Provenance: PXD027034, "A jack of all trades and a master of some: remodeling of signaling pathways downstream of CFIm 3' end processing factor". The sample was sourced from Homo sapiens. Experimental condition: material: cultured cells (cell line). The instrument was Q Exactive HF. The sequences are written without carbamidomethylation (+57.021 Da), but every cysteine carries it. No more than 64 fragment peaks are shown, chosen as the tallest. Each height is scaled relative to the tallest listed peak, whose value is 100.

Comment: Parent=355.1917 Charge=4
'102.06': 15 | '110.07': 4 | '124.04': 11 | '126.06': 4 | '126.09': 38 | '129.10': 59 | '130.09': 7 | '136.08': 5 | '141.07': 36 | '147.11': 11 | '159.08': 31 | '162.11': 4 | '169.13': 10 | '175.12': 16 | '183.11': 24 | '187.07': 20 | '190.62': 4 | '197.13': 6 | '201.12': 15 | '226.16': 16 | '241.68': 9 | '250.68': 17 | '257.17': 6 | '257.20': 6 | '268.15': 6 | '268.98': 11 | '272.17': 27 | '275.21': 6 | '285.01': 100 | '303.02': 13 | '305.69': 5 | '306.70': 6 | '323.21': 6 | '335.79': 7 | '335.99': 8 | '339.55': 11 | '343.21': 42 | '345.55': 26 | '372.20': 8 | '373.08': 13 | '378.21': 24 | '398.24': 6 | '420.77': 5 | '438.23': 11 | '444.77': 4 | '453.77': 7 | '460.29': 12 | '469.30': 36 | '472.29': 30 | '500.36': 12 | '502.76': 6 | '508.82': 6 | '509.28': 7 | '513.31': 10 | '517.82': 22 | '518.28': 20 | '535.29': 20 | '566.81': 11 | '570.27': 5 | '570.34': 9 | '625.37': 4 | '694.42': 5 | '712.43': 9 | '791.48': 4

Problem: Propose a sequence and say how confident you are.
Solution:
1. GEVPPKET(+79.97)PKKK	99%

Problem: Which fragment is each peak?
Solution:
129.10 y1-H2O
469.30 y8-H3PO4^2
159.08 a2
378.21 y9^3
517.82 y9-H3PO4^2
518.28 y8^2
187.07 b2
250.68 y4^2
102.06 Imm-E
500.36 y4
566.81 y9^2
147.11 y1
712.43 y6-H3PO4
130.09 y1-NH3
509.28 y8-H2O^2
275.21 y2
257.20 y2-H2O
323.21 int(PPK)
420.77 y7-H3PO4^2

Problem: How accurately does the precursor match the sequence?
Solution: Referenced to the computed m/z of 355.1917, the error is -0.1 ppm.